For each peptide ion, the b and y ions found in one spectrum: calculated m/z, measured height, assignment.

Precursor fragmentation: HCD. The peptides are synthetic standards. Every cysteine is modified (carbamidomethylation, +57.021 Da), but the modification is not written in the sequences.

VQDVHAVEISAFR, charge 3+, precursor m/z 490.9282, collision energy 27
175.119 5 y_1
228.134 19 b_2
240.632 3 y_4++
290.148 16 b_5++
297.174 2 y_5++
322.187 7 y_2
325.666 19 b_6++
343.161 7 b_3
375.201 6 b_7++
393.224 12 y_3
439.722 10 b_8++
480.257 56 y_4
515.277 45 y_9++
564.812 22 y_10++
579.289 3 b_5
593.341 32 y_5
622.325 100 y_11++
650.326 15 b_6
686.354 85 y_12++
722.383 49 y_6
749.394 7 b_7
821.452 32 y_7
878.437 20 b_8
892.489 34 y_8
1029.548 8 y_9

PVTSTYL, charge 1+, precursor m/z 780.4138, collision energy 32
197.128 92 b_2
295.165 31 y_2
298.176 100 b_3
385.208 28 b_4
396.213 7 y_3
486.256 19 b_5
584.293 5 y_5
649.319 9 b_6

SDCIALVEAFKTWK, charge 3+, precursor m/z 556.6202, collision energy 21
147.113 1 y_1
203.066 32 b_2
363.097 25 b_3
390.724 2 y_6++
434.240 2 y_3
455.245 3 y_7++
476.181 6 b_4
504.779 9 y_8++
547.218 3 b_5
561.321 19 y_9++
562.335 3 y_4
596.840 100 y_10++
653.382 57 y_11++
660.302 3 b_6
709.403 2 y_5
733.397 92 y_12++
780.440 2 y_6
790.911 10 y_13++
909.483 4 y_7
1008.551 2 y_8
1192.672 1 y_10

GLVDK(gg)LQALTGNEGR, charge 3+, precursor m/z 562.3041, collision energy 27
171.113 19 b_2
175.119 1 y_1
232.140 5 y_2
270.181 6 b_3
317.151 9 y_6++
361.183 2 y_3
370.719 1 b_6++
373.693 5 y_7++
385.208 4 b_4
434.748 3 b_7++
470.267 8 b_8++
473.241 2 y_9++
475.226 9 y_4
526.809 2 b_9++
532.247 57 y_5
577.332 4 b_10++
627.346 5 b_5
633.295 100 y_6
650.852 7 y_11++
708.365 19 y_12++
740.430 7 b_6
746.379 25 y_7
757.900 24 y_13++
817.416 29 y_8
868.489 6 b_7
939.526 21 b_8
945.475 11 y_9
1052.610 3 b_9
1058.559 5 y_10

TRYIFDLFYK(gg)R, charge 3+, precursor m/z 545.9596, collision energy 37
175.119 14 y_1
258.156 6 b_2
364.198 2 y_4++
398.703 1 b_6++
417.257 17 y_2
421.219 7 b_3
534.303 23 b_4
580.320 58 y_3
681.372 8 b_5
727.389 54 y_4
796.399 100 b_6
840.473 9 y_5
909.483 17 b_7
955.500 7 y_6
1056.551 3 b_8
1102.568 1 y_7

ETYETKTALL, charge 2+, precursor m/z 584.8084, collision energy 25
132.102 100 y_1
231.098 42 b_2
245.186 49 y_2
316.223 3 y_3
394.161 10 b_3
417.271 5 y_4
462.719 7 b_8++
469.763 36 y_8++
519.261 10 b_9++
520.287 9 y_9++
523.203 9 b_4
545.366 32 y_5
624.251 4 b_5
646.413 86 y_6
775.456 64 y_7
853.394 5 b_7
924.431 43 b_8
938.519 82 y_8
1037.515 35 b_9
1039.567 3 y_9

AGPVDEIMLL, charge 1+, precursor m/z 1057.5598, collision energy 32
226.119 32 b_3
325.187 49 b_4
440.214 59 b_5
569.257 83 b_6
682.341 92 b_7
813.381 100 b_8
926.465 28 b_9

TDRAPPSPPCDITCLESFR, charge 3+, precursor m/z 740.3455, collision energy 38
175.119 26 y_1
217.082 2 b_2
271.140 15 b_5++
319.666 5 b_6++
322.187 6 y_2
363.182 6 b_7++
373.183 28 b_3
409.219 29 y_3
411.709 10 b_8++
444.220 31 b_4
460.235 2 b_9++
538.262 19 y_4
541.273 11 b_5
638.326 2 b_6
651.346 28 y_5
654.306 2 b_12++
699.313 20 y_11++
725.358 100 b_7
747.839 36 y_12++
811.377 40 y_6
912.424 67 y_7
1025.508 30 y_8
1140.535 27 y_9
1194.521 16 b_11
1300.566 20 y_10
1397.619 30 y_11

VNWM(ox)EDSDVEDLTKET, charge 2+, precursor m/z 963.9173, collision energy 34
120.066 8 y_1
214.119 100 b_2
377.203 90 y_3
400.198 58 b_3
478.251 56 y_4
547.233 13 b_4
591.335 25 y_5
676.276 6 b_5
706.362 31 y_6
791.303 4 b_6
835.404 19 y_7
934.473 15 y_8
993.362 10 b_8
1049.500 10 y_9
1136.532 17 y_10
1251.559 19 y_11
1380.601 21 y_12
1527.637 12 y_13

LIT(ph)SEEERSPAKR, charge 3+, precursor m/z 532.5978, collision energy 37
175.119 69 y_1
227.175 18 b_2
303.214 3 y_2
357.722 23 y_6++
374.251 2 y_3
408.189 4 b_3
422.243 43 y_7++
471.304 14 y_4
486.765 29 y_8++
551.286 26 y_9++
558.336 20 y_5
594.802 100 y_10++

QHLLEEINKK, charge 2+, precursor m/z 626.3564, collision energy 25
147.113 25 y_1
266.125 45 b_2
275.208 14 y_2
379.209 34 b_3
389.251 14 y_3
492.293 7 b_4
502.335 17 y_4
553.304 13 b_9++
562.327 41 y_9++
621.336 6 b_5
631.377 30 y_5
750.378 7 b_6
760.420 56 y_6
863.462 7 b_7
873.504 70 y_7
977.505 6 b_8
986.588 100 y_8
1105.600 6 b_9

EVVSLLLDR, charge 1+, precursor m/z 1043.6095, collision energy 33
175.119 100 y_1
229.118 9 b_2
328.187 5 b_3
415.219 13 b_4
516.314 6 y_4
528.303 11 b_5
641.387 9 b_6
914.567 12 y_8